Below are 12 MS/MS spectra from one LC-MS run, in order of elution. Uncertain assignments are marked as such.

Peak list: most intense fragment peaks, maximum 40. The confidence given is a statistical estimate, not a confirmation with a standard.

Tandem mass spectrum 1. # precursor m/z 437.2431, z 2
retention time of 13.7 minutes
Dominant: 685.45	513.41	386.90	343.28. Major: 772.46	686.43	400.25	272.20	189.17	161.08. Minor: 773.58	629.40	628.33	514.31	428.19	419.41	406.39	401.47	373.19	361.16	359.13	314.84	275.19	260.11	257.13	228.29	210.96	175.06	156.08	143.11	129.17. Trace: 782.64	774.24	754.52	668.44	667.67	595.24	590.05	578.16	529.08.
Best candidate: TSGDLKPR (confidence 99%)
PTMs: none
Precursor error: +0.1 ppm
Explained intensity: 81%
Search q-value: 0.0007
Stretches of unproven order: none
Ion assignments:
y6+: 685.45
y7++: 386.90
y4+: 513.41
y6++: 343.28
a2+: 161.08
y2+: 272.20
b2+: 189.17
y3+: 400.25
y6+ M+1: 686.43
y7+: 772.46
y4++: 257.13
b4+: 361.16
y5+: 628.33
y4+ M+1: 514.31
y5++: 314.84
precursor-H2O++: 428.19
y7+ M+1: 773.58
y1+: 175.06
y5+ M+1: 629.40
y7-H2O+: 754.52

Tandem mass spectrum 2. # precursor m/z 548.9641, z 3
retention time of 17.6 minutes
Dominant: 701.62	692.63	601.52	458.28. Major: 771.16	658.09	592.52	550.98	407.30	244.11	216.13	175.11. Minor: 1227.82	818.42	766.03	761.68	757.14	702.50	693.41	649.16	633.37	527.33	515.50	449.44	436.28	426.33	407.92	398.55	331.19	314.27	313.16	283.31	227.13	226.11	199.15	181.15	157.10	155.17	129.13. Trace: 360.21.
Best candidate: NESLTATDGLRGVRR (confidence 99%)
PTMs: none
Precursor error: +0.1 ppm
Explained intensity: 67%
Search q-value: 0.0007
Stretches of unproven order: S3-L4, T7-D8, G9-R14
Ion assignments:
y13++: 701.62
y11++: 601.52
y13-H2O++: 692.63
b2+: 244.11
y12++ or b13++: 658.09
a2+: 216.13
y1+: 175.11
y7++: 407.30
y10++: 550.98
y11-H2O++: 592.52
b3-H2O+ or y2-H2O+: 313.16
b5-H2O+: 527.33
b2-H2O+: 226.11
y9++: 515.50
y2+ or b3+: 331.19
b9-H2O++: 436.28
y14++: 766.03
y14-H2O++: 757.14
y1-H2O+: 157.10
b4-H2O+: 426.33

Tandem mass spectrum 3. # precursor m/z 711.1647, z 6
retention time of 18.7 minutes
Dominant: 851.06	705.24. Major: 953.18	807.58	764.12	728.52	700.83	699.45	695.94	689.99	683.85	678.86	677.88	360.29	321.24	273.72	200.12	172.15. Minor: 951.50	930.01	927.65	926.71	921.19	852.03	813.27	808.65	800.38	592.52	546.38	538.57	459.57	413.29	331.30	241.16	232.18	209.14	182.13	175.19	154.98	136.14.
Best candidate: not identified

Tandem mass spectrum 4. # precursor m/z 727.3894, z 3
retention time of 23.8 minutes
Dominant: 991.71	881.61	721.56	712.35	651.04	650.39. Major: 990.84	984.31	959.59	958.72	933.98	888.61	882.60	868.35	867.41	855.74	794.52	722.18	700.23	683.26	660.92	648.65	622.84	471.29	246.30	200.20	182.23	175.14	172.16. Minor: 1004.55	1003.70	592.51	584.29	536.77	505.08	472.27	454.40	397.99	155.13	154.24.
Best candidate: GRLAERAASQGSDSPLLPAQR (confidence 90%)
PTMs: none
Precursor error: +0.3 ppm
Explained intensity: 37%
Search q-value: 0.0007
Stretches of unproven order: G1-R2, L3-R6, A7-D13, P15-L16, P18-Q20
Ion assignments:
b13++: 650.39
y8+: 881.61
precursor-H2O+++: 721.56
b17++: 855.74
y8+ M+1: 882.60
y19++: 984.31
y1+: 175.14
b6+: 683.26
y7+: 794.52
y4+: 471.29
b20++: 1003.70
y7++: 397.99
y5+: 584.29

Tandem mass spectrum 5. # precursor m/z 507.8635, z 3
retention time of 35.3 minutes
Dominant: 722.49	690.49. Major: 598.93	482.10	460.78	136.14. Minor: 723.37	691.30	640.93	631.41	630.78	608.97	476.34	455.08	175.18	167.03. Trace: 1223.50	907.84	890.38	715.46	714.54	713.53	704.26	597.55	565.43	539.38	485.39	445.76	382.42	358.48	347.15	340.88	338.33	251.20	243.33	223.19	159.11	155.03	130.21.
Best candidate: no peptide assigned

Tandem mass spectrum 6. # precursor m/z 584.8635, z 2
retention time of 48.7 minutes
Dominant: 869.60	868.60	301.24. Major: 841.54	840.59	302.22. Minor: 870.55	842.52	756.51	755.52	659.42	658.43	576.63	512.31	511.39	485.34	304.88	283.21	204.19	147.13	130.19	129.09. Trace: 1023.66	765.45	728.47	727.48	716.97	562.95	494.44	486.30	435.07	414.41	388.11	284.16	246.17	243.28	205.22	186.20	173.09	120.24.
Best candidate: QRIIPFLPGK (confidence 99%)
PTMs: none
Precursor error: -0.3 ppm
Explained intensity: 56%
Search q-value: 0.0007
Stretches of unproven order: Q1-I4
Ion assignments:
y3+: 301.24
b7+: 868.60
a7+: 840.59
b6+: 755.52
y2+: 204.19
b4+: 511.39
y1+: 147.13
y1-H2O+: 129.09
b5++: 304.88
y3-H2O+: 283.21
y6+: 658.43
b4+ M+1: 512.31
a6+: 727.48
imm(F): 120.24
y4+: 414.41
y2-H2O+: 186.20
y9-NH3+: 1023.66
b4-NH3+: 494.44

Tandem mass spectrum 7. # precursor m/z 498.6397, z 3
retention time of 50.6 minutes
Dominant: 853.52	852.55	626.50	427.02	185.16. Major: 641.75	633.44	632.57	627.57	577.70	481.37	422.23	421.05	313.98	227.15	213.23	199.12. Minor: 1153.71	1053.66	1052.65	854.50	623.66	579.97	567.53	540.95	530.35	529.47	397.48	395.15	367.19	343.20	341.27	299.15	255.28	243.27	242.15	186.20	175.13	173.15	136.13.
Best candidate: VLQTSLPEPLRIK (confidence 99%)
PTMs: none
Precursor error: -0.3 ppm
Explained intensity: 51%
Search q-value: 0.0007
Stretches of unproven order: V1-L2, S5-L6, P7-E8, P9-K13
Ion assignments:
a2+: 185.16
y7+: 852.55
y5+: 626.50
y7++: 427.02
y11-H2O++: 632.57
b2+: 213.23
y5++: 313.98
y11++: 641.75
y10++: 577.70
y2-NH3+: 243.27
y2-H2O+: 242.15
b3+: 341.27
y10+: 1153.71
y9+: 1052.65

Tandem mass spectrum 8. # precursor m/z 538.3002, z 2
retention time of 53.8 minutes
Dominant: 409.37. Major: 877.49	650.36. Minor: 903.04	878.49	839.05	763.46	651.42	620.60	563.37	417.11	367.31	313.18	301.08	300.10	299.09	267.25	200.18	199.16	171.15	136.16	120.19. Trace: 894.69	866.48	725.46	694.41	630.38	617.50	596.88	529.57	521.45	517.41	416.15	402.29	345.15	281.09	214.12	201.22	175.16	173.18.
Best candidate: VVNISSMLGR (confidence 90%)
PTMs: none
Precursor error: +0.3 ppm
Explained intensity: 62%
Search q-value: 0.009
Stretches of unproven order: S6-M7, L8-G9
Ion assignments:
b4-NH3+: 409.37
y8+: 877.49
y6+: 650.36
a2+: 171.15
b2+: 199.16
y8+ M+1: 878.49
b3+: 313.18
y7+: 763.46
y6+ M+1: 651.42
y5+: 563.37
y2-H2O+: 214.12
y1+: 175.16
y3+: 345.15

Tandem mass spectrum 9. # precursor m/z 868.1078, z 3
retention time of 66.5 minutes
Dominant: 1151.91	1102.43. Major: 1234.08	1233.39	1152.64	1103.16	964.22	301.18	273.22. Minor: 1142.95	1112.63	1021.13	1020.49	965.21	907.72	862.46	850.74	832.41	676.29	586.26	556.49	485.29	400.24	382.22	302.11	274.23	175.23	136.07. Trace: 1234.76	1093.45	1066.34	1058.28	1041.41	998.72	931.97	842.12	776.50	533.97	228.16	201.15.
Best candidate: HYVYIINVTWSDSTSQTIYRR (confidence 99%)
PTMs: none
Precursor error: +1.5 ppm
Explained intensity: 67%
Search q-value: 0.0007
Stretches of unproven order: V8-D12, S13-T17, I18-R20
Ion assignments:
y19++: 1151.91
y18++: 1102.43
b2+: 301.18
y20++: 1233.39
a2+: 273.22
y16++: 964.22
b3-H2O+: 382.22
b3+: 400.24
y9++: 556.49
y15++: 907.72
precursor-H2O+++: 862.46
y1+: 175.23
y17++: 1020.49
b5+: 676.29
y14++: 850.74
imm(Y): 136.07
b17++: 998.72

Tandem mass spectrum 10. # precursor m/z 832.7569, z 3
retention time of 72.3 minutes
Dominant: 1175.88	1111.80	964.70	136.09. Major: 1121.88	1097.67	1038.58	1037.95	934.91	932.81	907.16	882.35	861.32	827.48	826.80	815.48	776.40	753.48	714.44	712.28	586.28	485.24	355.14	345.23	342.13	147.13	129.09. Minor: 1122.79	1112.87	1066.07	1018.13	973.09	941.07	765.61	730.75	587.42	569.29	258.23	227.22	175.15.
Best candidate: RPAVYIDEEALARAQEDFFQK (confidence 99%)
PTMs: none
Precursor error: +1.8 ppm
Explained intensity: 49%
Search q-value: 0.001
Stretches of unproven order: R1-P2, A3-D7, A10-E16
Ion assignments:
b17++: 964.70
imm(Y): 136.09
b19++: 1111.80
b20++: 1175.88
y19++: 1121.88
b7+: 815.48
a1+ or y1-H2O+: 129.09
b18++: 1037.95
y1+: 147.13
precursor-H2O+++: 826.80
b16++: 907.16
y12++: 712.28
y2-NH3+: 258.23
y4+: 569.29

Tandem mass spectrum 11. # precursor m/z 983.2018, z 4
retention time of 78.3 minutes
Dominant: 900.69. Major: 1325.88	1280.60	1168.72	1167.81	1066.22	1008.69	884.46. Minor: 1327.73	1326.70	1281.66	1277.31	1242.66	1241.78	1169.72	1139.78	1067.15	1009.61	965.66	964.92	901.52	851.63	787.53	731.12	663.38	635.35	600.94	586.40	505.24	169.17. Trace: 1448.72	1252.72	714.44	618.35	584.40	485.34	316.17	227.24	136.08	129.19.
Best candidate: LKYEEPEYDIPAFGFDSEPELSEEPVEDRASGER (confidence 90%)
PTMs: none
Precursor error: -0.6 ppm
Explained intensity: 70%
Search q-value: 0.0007
Stretches of unproven order: L1-E5, P6-D9, F13-G14, F15-D16, E18-E20, S22-R34
Ion assignments:
b15++ or y16++: 900.69
y24+++: 884.46
y21++ or b9+: 1167.81
y24++: 1325.88
y18++: 1008.69
y19++ or b18++: 1066.22
b10+: 1280.60
y22++: 1241.78
y20++: 1139.78
b10+ M+1: 1281.66
y23++: 1277.31
y14++: 787.53
y13++: 731.12
b5+: 663.38
a5+: 635.35
y17++: 964.92
b12+: 1448.72
b9++: 584.40
imm(Y): 136.08

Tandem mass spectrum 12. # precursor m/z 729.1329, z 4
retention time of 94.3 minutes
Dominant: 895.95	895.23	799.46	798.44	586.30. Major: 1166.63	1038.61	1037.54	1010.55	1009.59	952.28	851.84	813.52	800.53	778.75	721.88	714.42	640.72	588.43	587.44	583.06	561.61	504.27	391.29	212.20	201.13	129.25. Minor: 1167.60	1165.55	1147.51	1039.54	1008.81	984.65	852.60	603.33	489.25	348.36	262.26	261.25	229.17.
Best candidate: unknown

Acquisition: The specimen is from Homo sapiens. Experimental condition: strain: MDA-MB-231; material: cell lysate; treatment: plated on fibrillar type I collagen; time: 90 min on collagen; extract: anti-GFP immunoprecipitation (GFP-Trap), on-bead digest. Protease used: trypsin. Which instrument and fragmentation? Orbitrap Fusion and HCD. Low-resolution MS/MS; allow 0.5 m/z on fragment masses.